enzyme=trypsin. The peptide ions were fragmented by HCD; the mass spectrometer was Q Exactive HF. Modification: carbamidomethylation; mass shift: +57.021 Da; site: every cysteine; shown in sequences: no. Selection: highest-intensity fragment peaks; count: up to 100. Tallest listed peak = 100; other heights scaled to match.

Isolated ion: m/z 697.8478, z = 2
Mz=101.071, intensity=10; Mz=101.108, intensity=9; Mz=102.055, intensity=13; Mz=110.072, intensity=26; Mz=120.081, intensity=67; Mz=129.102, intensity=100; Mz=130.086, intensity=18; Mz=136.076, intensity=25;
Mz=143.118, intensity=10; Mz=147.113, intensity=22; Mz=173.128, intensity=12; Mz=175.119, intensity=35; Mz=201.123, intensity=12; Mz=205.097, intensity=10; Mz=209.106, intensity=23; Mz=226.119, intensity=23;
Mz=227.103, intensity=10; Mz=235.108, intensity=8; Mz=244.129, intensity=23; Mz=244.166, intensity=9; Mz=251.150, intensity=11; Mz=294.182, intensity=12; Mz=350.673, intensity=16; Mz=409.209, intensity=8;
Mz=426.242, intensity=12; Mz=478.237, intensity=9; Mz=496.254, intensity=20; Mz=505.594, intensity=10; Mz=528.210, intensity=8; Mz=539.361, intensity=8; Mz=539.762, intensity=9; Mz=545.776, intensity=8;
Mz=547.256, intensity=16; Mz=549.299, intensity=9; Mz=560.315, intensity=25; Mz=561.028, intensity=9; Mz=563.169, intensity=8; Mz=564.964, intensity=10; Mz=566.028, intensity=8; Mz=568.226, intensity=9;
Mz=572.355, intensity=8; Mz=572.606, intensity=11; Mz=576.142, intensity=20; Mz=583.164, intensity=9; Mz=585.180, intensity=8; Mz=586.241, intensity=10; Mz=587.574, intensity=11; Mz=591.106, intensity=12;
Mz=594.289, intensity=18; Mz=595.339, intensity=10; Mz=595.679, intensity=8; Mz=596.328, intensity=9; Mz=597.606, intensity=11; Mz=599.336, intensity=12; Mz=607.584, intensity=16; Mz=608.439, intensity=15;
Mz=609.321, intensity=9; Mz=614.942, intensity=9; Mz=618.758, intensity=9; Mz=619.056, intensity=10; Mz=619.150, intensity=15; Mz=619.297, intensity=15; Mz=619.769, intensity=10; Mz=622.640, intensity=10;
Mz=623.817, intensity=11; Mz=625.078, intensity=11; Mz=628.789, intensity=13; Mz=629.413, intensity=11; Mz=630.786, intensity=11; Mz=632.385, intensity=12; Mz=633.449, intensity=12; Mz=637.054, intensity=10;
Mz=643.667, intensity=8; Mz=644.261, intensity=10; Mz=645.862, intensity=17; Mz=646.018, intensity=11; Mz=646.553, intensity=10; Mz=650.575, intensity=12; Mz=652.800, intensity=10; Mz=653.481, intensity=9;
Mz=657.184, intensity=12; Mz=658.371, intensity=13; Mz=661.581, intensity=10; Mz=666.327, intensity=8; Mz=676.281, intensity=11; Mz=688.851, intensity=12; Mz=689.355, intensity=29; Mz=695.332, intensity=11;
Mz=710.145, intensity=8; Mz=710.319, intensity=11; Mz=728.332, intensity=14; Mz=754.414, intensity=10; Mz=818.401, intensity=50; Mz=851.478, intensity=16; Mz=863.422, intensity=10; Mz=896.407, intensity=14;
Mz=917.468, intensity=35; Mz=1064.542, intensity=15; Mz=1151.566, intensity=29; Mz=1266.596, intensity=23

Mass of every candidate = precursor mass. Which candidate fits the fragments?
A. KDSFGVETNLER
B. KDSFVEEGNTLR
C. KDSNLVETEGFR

B
Compare the matched b and y ions: 7 for A, 9 for B and 5 for C.

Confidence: 0.99
Peak assignments: a1 at 101.11 | E immonium at 102.06 | F immonium at 120.08 | y1 at 175.12 | b2-H2O at 226.12 | b2-NH3 at 227.10 | b2 at 244.13 | y5 at 560.32 | p-H2O++ at 688.85 | y6 at 689.36 | y7 at 818.40 | y8 at 917.47 | y9 at 1064.54 | y10 at 1151.57 | y11 at 1266.60